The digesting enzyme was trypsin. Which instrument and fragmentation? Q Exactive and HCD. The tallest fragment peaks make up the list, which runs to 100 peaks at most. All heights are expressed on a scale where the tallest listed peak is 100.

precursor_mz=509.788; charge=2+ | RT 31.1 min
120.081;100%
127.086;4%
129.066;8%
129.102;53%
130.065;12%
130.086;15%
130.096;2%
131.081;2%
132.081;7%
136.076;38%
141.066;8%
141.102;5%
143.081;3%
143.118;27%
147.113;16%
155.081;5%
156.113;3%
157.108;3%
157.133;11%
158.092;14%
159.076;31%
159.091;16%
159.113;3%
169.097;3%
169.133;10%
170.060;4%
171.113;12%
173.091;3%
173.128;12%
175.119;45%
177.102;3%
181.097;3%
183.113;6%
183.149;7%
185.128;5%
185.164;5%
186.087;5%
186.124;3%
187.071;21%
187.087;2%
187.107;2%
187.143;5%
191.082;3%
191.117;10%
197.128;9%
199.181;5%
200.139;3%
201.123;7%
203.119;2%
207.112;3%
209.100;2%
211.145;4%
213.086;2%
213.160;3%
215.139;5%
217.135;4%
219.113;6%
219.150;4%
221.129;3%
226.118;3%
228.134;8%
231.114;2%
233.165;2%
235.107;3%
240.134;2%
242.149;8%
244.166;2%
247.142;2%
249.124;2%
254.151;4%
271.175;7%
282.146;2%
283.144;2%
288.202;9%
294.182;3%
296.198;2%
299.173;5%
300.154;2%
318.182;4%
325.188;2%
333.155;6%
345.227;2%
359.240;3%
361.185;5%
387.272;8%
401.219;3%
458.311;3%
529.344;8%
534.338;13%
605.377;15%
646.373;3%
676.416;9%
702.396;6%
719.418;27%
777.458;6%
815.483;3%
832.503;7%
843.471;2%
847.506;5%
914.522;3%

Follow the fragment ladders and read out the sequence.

The precursor m/z of 509.788 at charge 2+ translates to a neutral mass of 1017.561 Da.

We read the y series from the C-terminus, starting from water plus a proton (19.018):
y1 175.119: +156.101 = R
y2 288.202: +113.083 = L/I
y3 387.272: +99.070 = V
y4 534.338: +147.066 = F
y5 605.377: +71.039 = A
y6 719.418: +114.041 = N
y7 832.503: +113.085 = L/I
How far from the last y ion to MH+? 186.07 = a gap that may be W, or A + D, or E + G (this step gives no order)

The b ladder begins at 1.007 (a proton) and is read from the N-terminus:
b ion 187.071: +186.064 = a gap that may be W, or A + D, or E + G (this step gives no order)
b ion 300.154: +113.083 = L/I

The steps fix {186.064}LNAFVLR, where a mass stands for residues that they leave open. Any L could be I.

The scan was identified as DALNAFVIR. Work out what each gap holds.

186.064: DA, 186.064 by calculation
Total: 1017.561 Da calculated, 1017.561 Da from the precursor.

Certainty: 99%
Assigned peaks: 120.081 imm F, 157.108 y1-H2O, 158.092 y1-NH3, 159.076 a2, 175.119 y1, 187.071 b2, 271.175 y2-NH3, 282.146 b3-H2O, 288.202 y2, 299.173 internal-ALN, 300.154 b3, 318.182 internal-AFV, 333.155 internal-NAF, 387.272 y3, 534.338 y4, 605.377 y5, 702.396 y6-NH3, 719.418 y6, 815.483 y7-NH3, 832.503 y7